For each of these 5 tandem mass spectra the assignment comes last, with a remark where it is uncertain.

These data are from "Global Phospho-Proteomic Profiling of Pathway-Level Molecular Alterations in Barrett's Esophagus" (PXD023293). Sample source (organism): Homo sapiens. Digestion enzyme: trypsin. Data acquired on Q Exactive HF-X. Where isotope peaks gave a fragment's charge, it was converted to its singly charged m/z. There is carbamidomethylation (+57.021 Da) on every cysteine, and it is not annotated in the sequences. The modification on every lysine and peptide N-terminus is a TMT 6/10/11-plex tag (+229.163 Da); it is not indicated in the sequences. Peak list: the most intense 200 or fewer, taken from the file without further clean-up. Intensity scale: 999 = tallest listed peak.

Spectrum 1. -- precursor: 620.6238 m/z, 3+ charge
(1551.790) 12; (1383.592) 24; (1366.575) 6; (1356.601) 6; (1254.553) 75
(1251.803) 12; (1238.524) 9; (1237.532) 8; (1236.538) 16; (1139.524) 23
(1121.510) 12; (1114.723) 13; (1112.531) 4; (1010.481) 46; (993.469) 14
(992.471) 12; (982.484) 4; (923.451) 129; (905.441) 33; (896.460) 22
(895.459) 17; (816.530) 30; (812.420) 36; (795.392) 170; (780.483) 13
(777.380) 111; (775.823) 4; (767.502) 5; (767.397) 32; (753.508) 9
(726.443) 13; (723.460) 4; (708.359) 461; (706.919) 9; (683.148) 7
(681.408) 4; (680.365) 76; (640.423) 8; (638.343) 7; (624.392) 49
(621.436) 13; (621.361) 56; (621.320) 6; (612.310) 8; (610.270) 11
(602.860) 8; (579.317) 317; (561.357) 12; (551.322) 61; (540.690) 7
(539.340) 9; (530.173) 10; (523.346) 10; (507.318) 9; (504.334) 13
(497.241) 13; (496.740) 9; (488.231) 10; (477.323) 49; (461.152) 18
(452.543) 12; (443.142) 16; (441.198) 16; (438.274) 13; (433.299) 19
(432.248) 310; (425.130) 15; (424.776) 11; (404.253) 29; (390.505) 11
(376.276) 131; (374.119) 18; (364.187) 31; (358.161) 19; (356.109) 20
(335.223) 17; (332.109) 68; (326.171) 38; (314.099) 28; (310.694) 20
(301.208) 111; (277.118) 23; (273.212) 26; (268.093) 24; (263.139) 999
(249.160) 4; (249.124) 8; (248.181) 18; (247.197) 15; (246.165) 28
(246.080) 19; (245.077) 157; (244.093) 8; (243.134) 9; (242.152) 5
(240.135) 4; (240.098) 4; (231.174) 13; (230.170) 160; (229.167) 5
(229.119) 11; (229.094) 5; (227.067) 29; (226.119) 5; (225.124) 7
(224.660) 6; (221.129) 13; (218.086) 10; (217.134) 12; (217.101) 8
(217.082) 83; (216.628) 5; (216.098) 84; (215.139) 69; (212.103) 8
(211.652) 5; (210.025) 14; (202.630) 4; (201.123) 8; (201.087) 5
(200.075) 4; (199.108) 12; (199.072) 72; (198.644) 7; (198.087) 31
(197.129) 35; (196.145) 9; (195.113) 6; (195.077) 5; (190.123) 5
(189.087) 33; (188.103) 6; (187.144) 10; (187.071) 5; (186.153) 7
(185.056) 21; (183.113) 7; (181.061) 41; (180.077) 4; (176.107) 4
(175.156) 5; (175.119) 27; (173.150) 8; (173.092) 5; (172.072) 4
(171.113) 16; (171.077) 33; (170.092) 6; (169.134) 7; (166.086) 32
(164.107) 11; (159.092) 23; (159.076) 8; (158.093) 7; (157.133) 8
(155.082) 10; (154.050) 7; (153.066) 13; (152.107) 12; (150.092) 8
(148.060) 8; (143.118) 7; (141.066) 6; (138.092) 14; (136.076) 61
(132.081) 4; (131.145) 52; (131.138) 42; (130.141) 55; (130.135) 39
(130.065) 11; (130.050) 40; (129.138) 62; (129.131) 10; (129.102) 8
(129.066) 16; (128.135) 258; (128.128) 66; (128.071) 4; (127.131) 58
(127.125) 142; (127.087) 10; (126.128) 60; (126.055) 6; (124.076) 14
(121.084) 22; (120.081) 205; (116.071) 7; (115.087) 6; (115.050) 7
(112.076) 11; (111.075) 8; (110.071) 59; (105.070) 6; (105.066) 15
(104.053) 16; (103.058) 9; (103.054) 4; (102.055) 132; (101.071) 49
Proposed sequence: AMFESQSEDELTPF
Match probability: 0.99
Error: -0.1 ppm
Intensity explained: 76%
Protein's organism: Homo sapiens
Neutral mass: 1858.850 Da
Fragment matches: 101.071 is Imm-Q, 102.055 is Imm-E, 103.058 is Imm-E isotope, 104.053 is Imm-M, 120.081 is Imm-F, 121.084 is Imm-F isotope, 126.128 is reporter, 127.125 is reporter, 127.131 is reporter, 128.128 is reporter, 128.135 is reporter, 129.131 is reporter, 129.138 is reporter, 130.135 is reporter, 130.141 is reporter, 131.138 is reporter, 131.145 is reporter, 166.086 is y1, 171.113 is internal-TP-CO, 187.144 is internal-LT-CO, 188.103 is internal-SQ-CO, 189.087 is internal-ES-CO, 197.129 is internal-LT-H2O, 198.087 is internal-SQ-H2O, 199.072 is internal-ES-H2O, 199.108 is internal-TP, 200.075 is internal-ES-H2O isotope, 215.139 is internal-LT, 216.098 is internal-SQ, 217.082 is internal-ES, 217.101 is internal-SQ isotope, 218.086 is internal-ES isotope, 225.124 is internal-EL-H2O, 227.067 is internal-ED-H2O, 230.170 is whole tag, 231.174 is whole tag isotope, 243.134 is internal-EL, 245.077 is internal-ED, 246.080 is internal-ED isotope, 249.124 is internal-FE-CO, 263.139 is y2, 273.212 is a1, 277.118 is internal-FE, 301.208 is b1, 314.099 is internal-SED-H2O, 332.109 is internal-SED, 356.109 is internal-EDE-H2O, 358.161 is internal-DEL, 364.187 is y3, 374.119 is internal-EDE, 404.253 is a2, 432.248 is b2, 461.152 is internal-SEDE, 551.322 is a3, 579.317 is b3, 680.365 is a4, 708.359 is b4, 767.397 is a5, 777.380 is b5-H2O, 795.392 is b5, 895.459 is a6, 905.441 is b6-H2O, 923.451 is b6, 982.484 is a7, 992.471 is b7-H2O, 993.469 is b7-H2O isotope, 1010.481 is b7, 1121.510 is b8-H2O, 1139.524 is b8, 1236.538 is b9-H2O, 1237.532 is b9-H2O isotope, 1254.553 is b9, 1366.575 is b10-NH3, 1383.592 is b10

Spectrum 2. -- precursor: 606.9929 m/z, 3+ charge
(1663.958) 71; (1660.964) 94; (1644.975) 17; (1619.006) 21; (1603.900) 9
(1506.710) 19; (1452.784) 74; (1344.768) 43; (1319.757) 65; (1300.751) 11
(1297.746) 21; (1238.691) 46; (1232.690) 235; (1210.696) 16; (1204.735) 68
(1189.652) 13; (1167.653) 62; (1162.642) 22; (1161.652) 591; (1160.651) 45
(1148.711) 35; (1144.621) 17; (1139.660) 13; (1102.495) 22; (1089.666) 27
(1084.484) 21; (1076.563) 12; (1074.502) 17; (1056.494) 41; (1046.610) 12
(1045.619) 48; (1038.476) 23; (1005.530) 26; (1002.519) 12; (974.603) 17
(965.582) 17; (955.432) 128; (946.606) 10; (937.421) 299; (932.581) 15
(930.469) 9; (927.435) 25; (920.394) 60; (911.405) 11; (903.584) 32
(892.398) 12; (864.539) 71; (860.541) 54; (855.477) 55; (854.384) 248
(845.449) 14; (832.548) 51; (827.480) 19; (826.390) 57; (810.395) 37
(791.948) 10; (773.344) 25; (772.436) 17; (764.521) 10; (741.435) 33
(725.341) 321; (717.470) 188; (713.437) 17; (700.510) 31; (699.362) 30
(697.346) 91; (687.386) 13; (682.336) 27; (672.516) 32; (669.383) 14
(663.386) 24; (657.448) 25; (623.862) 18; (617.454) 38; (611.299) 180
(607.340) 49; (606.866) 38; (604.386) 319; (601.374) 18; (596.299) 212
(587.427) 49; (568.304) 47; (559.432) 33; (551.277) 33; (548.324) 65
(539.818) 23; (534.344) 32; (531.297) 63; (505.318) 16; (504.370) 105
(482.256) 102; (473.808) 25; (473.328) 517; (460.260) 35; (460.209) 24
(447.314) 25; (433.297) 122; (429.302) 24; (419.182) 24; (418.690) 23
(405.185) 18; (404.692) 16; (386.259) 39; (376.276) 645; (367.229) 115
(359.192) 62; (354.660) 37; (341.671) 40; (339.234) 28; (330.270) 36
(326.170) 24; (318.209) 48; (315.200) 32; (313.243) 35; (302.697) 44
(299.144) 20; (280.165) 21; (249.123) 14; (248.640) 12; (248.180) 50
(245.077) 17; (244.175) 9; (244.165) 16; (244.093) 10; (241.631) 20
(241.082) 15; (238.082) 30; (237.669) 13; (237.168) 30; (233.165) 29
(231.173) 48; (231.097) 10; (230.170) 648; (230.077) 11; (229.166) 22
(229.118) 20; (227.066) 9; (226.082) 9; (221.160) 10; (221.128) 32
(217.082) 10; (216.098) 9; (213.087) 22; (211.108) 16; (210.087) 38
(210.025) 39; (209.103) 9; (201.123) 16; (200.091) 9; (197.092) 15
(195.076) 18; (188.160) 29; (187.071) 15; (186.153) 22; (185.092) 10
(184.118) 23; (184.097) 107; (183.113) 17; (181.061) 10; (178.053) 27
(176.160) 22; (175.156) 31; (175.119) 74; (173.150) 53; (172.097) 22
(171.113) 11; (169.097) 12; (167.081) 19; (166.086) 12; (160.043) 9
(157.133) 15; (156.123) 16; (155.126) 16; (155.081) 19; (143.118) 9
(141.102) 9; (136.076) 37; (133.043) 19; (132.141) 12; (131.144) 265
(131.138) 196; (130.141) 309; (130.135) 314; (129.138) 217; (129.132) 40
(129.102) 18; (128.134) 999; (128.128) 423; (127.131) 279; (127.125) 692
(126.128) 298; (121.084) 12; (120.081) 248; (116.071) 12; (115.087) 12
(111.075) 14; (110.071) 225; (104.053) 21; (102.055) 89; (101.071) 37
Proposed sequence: DDSILCFLEVK and a sodium ion in place of a proton (+21.982 Da), position not fixed by the fragments
Match probability: 0.90
Protein's organism: Homo sapiens
Neutral mass: 1817.957 Da
Fragment matches: 102.055 is Imm-E, 120.081 is Imm-F, 121.084 is Imm-F isotope, 126.128 is reporter, 127.125 is reporter, 127.131 is reporter, 128.128 is reporter, 128.134 is reporter, 129.132 is reporter, 129.138 is reporter, 130.135 is reporter, 130.141 is reporter, 131.138 is reporter, 131.144 is reporter, 132.141 is reporter isotope, 133.043 is Imm-C(cam), 230.170 is whole tag, 231.173 is whole tag isotope, 302.697 is y3^2+, 376.276 is y1, 604.386 is y3, 669.383 is y9^2+, 717.470 is y4, 864.539 is y5, 927.435 is a6, 937.421 is b6-H2O, 955.432 is b6, 1084.484 is b7-H2O, 1102.495 is b7, 1319.757 is y9-H2O, 1452.784 is y10

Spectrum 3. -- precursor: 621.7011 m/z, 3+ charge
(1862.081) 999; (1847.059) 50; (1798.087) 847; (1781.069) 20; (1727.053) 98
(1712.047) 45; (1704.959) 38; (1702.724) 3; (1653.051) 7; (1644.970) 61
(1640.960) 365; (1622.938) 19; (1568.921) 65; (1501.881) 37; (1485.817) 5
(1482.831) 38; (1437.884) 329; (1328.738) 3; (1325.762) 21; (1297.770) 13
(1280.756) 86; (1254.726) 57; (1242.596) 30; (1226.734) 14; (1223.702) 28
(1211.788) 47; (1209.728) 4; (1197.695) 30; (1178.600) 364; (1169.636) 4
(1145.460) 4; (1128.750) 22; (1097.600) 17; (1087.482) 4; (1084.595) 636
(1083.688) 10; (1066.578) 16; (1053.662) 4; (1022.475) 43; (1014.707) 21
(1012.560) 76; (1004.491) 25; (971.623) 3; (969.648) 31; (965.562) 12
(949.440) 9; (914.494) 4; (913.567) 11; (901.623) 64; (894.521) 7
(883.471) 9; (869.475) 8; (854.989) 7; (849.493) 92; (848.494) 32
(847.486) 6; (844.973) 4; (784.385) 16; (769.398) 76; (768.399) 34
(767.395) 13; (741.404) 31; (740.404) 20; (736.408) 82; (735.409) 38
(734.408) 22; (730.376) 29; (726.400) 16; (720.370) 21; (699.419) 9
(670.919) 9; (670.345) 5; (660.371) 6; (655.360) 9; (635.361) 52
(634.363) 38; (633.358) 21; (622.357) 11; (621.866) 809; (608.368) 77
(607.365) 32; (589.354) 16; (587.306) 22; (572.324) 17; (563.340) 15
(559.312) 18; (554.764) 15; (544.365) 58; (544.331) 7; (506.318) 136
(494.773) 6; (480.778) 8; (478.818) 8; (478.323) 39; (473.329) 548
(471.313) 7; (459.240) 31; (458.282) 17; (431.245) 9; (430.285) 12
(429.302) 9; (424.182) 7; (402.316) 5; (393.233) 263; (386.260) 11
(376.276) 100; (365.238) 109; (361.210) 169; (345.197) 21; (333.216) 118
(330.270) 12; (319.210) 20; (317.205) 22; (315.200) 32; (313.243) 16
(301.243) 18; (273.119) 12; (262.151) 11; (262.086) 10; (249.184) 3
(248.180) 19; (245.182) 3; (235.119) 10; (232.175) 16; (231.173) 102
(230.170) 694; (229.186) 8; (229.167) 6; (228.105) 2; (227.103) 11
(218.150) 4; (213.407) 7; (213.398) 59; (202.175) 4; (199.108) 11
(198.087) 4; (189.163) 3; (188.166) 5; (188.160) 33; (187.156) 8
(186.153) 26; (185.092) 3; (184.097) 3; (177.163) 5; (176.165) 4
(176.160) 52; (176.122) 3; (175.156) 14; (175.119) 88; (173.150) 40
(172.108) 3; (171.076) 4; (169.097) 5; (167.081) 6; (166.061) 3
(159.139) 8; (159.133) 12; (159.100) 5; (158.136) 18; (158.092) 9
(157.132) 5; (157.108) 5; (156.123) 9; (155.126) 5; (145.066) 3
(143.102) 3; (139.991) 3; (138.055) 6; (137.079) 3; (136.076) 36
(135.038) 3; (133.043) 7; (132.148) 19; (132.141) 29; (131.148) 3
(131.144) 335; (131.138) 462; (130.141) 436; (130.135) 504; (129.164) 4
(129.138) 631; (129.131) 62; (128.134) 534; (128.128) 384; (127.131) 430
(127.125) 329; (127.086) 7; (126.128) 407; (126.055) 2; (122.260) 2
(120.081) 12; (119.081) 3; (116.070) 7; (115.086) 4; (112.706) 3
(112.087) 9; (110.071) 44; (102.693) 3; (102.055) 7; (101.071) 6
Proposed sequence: MPEM[+15.9949]NIKAPK selected as M+1
Match probability: 0.90
Intensity explained: 56%
Protein's organism: Homo sapiens
Neutral mass: 1862.081 Da (M+1 peak)
Fragment matches: 102.055 is Imm-E, 126.128 is reporter, 127.125 is reporter, 127.131 is reporter, 128.128 is reporter, 128.134 is reporter, 129.131 is reporter, 129.138 is reporter, 130.135 is reporter, 130.141 is reporter, 131.138 is reporter, 131.144 is reporter, 131.148 is reporter, 132.141 is reporter isotope, 132.148 is reporter isotope, 230.170 is whole tag, 231.173 is whole tag isotope, 232.175 is whole tag 2nd isotope, 333.216 is a1, 361.210 is b1, 376.276 is y1, 473.329 is y2, 544.365 is y3, 559.312 is a3, 587.306 is b3, 670.345 is b4-CH4SO, 784.385 is b5-CH4SO, 901.623 is y4, 1014.707 is y5, 1128.750 is y6, 1211.788 is y7-CH4SO, 1254.726 is b7-CH4SO, 1325.762 is b8-CH4SO, 1437.884 is y9-CH4SO, 1501.881 is y9, 1862.081 is precursor

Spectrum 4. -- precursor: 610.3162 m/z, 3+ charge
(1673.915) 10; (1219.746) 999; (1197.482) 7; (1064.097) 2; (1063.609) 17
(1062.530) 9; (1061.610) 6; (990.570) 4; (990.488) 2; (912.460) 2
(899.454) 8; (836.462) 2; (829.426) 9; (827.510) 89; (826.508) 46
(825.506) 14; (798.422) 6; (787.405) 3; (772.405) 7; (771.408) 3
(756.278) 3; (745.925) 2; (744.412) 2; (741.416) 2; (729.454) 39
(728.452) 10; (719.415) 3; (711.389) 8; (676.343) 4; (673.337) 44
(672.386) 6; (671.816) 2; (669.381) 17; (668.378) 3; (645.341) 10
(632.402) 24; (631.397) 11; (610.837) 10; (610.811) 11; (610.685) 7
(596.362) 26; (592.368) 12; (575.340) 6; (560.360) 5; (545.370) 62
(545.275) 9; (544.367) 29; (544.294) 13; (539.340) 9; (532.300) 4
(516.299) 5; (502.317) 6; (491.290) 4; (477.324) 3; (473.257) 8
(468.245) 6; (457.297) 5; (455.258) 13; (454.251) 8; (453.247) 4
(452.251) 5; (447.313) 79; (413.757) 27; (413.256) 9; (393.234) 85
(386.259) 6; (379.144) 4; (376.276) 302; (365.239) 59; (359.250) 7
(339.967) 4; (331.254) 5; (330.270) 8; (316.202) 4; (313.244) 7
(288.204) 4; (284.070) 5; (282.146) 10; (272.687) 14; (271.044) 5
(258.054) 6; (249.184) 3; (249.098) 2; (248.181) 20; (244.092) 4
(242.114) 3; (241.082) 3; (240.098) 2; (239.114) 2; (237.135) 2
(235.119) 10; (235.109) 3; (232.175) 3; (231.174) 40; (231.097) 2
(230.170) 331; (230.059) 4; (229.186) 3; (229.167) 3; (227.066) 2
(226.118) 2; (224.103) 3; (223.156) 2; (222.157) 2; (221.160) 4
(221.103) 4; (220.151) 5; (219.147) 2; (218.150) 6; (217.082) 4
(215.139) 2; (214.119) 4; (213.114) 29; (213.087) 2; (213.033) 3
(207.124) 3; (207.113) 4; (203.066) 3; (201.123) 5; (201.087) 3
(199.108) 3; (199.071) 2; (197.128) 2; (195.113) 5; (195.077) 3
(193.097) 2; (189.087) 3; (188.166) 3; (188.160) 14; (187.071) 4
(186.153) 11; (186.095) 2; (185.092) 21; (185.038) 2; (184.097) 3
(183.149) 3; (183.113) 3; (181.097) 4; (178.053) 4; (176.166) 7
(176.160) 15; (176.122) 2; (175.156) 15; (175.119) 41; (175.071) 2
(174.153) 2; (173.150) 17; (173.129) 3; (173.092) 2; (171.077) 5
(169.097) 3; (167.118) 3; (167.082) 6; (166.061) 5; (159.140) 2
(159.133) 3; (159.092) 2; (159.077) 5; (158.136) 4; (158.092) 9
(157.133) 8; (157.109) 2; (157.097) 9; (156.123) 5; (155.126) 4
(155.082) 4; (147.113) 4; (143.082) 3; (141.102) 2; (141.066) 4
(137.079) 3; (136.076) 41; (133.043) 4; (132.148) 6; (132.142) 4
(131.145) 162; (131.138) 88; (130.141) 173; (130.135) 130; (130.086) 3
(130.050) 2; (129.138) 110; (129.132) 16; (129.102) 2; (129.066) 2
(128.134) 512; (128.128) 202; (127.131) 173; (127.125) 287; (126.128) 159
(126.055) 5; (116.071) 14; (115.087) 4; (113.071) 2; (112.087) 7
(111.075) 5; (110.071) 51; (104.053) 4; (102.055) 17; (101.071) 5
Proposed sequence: ENAEVGTTSN[+0.9840]GYK
Match probability: 0.55
Neutral mass: 1827.927 Da
Fragment matches: 102.055 is Imm-E, 126.128 is reporter, 127.125 is reporter, 127.131 is reporter, 128.128 is reporter, 128.134 is reporter, 129.132 is reporter, 129.138 is reporter, 130.135 is reporter, 130.141 is reporter, 131.138 is reporter, 131.145 is reporter, 132.142 is reporter isotope, 132.148 is reporter isotope, 136.076 is Imm-Y, 137.079 is Imm-Y isotope, 230.170 is whole tag, 231.174 is whole tag isotope, 232.175 is whole tag 2nd isotope, 359.250 is y1-NH3, 376.276 is y1, 473.257 is b2, 516.299 is a3, 539.340 is y2, 544.294 is b3, 596.362 is y3, 645.341 is a4, 673.337 is b4, 711.389 is y4, 744.412 is a5, 772.405 is b5, 798.422 is y5, 829.426 is b6, 899.454 is y6, 912.460 is b7-H2O

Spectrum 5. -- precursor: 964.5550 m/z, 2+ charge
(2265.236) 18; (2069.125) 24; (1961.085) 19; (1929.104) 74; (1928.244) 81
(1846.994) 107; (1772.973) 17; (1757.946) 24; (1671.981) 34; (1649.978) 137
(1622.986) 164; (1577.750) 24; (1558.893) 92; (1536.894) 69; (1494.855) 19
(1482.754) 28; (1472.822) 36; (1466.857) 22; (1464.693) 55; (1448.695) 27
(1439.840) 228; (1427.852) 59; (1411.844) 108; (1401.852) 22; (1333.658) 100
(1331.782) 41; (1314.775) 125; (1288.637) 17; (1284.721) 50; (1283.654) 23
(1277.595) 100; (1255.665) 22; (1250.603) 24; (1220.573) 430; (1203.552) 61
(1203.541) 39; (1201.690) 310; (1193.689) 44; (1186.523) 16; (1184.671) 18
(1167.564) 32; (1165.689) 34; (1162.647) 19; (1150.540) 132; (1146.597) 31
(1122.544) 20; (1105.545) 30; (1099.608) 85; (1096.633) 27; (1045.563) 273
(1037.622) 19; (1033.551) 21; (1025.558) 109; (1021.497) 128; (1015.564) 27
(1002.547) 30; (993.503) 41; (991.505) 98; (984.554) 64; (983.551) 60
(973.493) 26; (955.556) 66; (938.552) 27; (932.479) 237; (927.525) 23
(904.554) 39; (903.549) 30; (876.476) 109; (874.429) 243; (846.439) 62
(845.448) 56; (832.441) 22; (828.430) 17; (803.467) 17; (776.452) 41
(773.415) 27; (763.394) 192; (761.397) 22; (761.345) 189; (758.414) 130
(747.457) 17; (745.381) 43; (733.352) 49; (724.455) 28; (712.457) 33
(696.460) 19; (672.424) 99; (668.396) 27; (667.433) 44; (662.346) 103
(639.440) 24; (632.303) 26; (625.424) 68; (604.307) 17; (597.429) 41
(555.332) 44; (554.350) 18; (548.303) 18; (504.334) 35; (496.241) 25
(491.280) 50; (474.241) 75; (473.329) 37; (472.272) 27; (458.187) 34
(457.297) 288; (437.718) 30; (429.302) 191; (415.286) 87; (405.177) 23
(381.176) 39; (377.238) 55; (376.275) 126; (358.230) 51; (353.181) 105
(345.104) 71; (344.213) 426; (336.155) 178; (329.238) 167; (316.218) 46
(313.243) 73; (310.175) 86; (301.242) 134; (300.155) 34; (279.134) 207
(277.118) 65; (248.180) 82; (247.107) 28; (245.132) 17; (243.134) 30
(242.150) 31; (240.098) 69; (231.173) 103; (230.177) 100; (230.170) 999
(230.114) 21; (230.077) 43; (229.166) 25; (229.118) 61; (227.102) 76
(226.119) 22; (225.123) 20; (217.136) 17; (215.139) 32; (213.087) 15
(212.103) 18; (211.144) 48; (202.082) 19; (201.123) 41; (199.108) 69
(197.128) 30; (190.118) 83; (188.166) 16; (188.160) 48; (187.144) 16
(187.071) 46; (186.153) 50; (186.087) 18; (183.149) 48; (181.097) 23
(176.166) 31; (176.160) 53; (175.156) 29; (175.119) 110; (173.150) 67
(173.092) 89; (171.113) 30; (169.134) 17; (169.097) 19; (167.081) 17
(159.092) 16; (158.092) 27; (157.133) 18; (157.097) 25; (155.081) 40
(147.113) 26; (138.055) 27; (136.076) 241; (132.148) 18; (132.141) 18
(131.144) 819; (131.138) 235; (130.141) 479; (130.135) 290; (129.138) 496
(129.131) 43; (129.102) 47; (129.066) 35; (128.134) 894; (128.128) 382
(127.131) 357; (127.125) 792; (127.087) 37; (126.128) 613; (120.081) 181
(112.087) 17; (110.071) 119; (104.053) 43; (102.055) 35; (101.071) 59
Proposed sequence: NLPLGWDGKPIPY
Match probability: 0.99
Error: -1.0 ppm
Intensity explained: 48%
Protein's organism: Homo sapiens
Neutral mass: 1927.095 Da
Fragment matches: 126.128 is reporter, 127.125 is reporter, 127.131 is reporter, 128.128 is reporter, 128.134 is reporter, 129.131 is reporter, 129.138 is reporter, 130.135 is reporter, 130.141 is reporter, 131.138 is reporter, 131.144 is reporter, 132.141 is reporter isotope, 132.148 is reporter isotope, 136.076 is Imm-Y, 159.092 is Imm-W, 230.170 is whole tag, 231.173 is whole tag isotope, 279.134 is y2, 316.218 is a1, 344.213 is b1, 429.302 is a2, 457.297 is b2, 554.350 is b3, 639.440 is a4, 667.433 is b4, 696.460 is a5, 724.455 is b5, 903.549 is y6, 955.556 is precursor-H2O^2+, 1025.558 is b7, 1411.844 is a9, 1439.840 is b9, 1536.894 is b10, 1649.978 is b11